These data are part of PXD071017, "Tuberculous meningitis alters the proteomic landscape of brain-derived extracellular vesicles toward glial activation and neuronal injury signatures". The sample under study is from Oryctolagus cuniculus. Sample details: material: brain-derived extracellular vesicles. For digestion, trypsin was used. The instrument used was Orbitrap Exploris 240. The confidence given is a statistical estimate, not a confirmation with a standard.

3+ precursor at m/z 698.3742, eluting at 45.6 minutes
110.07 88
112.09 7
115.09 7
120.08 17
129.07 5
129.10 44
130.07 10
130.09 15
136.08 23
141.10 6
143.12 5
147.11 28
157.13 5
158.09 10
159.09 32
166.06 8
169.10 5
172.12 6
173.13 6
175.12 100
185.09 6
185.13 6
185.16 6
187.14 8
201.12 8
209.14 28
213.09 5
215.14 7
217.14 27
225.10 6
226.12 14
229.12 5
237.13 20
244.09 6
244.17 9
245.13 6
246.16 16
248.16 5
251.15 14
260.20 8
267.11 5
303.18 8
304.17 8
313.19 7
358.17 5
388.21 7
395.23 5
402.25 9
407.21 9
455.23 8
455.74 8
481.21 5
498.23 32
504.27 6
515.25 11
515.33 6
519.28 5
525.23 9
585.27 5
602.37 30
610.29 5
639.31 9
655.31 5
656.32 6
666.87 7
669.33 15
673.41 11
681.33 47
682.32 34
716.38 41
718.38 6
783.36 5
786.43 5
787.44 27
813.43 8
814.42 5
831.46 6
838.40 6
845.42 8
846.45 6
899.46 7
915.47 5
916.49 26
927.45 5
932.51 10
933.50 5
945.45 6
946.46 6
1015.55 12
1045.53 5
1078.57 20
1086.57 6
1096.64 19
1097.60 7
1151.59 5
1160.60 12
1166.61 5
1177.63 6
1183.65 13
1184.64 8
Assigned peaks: 175.12 y1, 716.38 b7, 602.37 y6, 787.44 y8, 916.49 y9, 1078.57 b11, 246.16 y2, 1183.65 y12, 1160.60 b12-17, 1015.55 y10, 673.41 y7, 158.09 y1-17, 402.25 y4, 407.21 b8^2+, 303.18 y3, 813.43 b8, 455.74 b9^2+, 845.42 y17-18^2+, 899.46 y9-17, 112.09 R-17 immonium, 504.27 b10^2+, 1177.63 b12, 1086.57 y11, 515.33 y5, 846.45 b17^2+, 169.10 b2-17, 1166.61 y12-17, 915.47 b19-18^2+
Match: KGTVLC[Carbamidomethyl]GPPPAVENASLVGAR
Estimated probability: 99%
Molecular formula: C90H153N27O28S
Monoisotopic mass: 2092.1099 Da
Explained intensity: 33%
Protein: Neurocan (NCAN, G1U0U6)
Protein positions: 1066-1086
Species: Oryctolagus cuniculus
Residues whose order the peaks leave open: K1-G7